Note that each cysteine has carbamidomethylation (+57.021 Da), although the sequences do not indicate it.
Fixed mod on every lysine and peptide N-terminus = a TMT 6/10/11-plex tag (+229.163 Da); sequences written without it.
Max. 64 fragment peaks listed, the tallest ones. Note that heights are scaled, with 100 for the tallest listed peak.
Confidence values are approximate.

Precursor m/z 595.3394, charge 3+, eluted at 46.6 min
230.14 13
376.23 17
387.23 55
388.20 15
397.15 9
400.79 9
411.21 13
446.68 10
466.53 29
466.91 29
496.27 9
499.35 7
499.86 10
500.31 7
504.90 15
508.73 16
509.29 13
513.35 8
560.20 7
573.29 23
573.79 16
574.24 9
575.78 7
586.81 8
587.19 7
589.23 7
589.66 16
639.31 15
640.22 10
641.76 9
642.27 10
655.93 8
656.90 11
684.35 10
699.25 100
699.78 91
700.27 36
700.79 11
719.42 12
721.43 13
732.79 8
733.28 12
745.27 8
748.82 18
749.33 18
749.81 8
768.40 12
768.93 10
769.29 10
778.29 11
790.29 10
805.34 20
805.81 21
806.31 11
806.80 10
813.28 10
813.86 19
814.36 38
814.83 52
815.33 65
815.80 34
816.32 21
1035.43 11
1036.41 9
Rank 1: NKVSEEHDVLR (prob. 99%)
PTMs: only the fixed ones | Formula: C71[13C]8H132N20[15N]2O24 | Calculated mass: 1782.9994 Da | Precursor mass error: -1.7 ppm | Cleavages seen: 7 of 10 | Protein's organism: Homo sapiens | Observed mass: 1782.996 Da | Stretches of unproven order: N1-V3, S4-E5
Peak annotations:
* 387.23 = y3
* 388.20 = y3 13C
* 400.79 = b3++
* 499.86 = b5-H2O++ or b9+++
* 508.73 = b5++
* 573.29 = b6++
* 589.66 = parent-H2O+++
* 639.31 = y5
* 641.76 = b7++
* 684.35 = b2-NH3
* 699.25 = b8++
* 748.82 = b9++
* 768.40 = y6
* 805.81 = b10++

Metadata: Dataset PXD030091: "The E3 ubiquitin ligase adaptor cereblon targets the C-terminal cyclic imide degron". Species in the dataset: Homo sapiens and Bos taurus. Enzymatic digestion was performed using trypsin. Instrument: Orbitrap Fusion Lumos; fragmentation: CID. Fragment masses are of low resolution, good to about 0.5 m/z.